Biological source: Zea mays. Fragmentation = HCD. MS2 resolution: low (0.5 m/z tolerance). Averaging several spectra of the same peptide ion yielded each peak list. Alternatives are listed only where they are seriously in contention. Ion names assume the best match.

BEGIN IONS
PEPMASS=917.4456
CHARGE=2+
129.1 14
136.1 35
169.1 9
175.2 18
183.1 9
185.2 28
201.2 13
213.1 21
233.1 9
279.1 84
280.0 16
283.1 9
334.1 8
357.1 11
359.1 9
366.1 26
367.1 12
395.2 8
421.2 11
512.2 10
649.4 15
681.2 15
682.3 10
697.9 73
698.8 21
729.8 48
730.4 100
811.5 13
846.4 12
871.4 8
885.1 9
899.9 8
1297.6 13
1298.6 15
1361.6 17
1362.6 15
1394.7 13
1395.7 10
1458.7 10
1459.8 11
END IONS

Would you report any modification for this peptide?
Affirmative: oxidation on M10.

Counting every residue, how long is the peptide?
A total of 15 residues.

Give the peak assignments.
* 175.2 = y1
* 512.2 = y4
* 1361.6 = y11
* 681.2 = y11^2
* 1458.7 = y12
* 729.8 = y12^2
* 811.5 = y13^2
* 213.1 = b2
* 1459.8 = b12
* 357.1 = y3-H2O
* 185.2 = a2
* 871.4 = a8
* 136.1 = immonium Y
* 1362.6 = y11 iso1

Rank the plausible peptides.
VIYPPAEEYM[+15.9949]IHAER
Estimated confidence: 0.99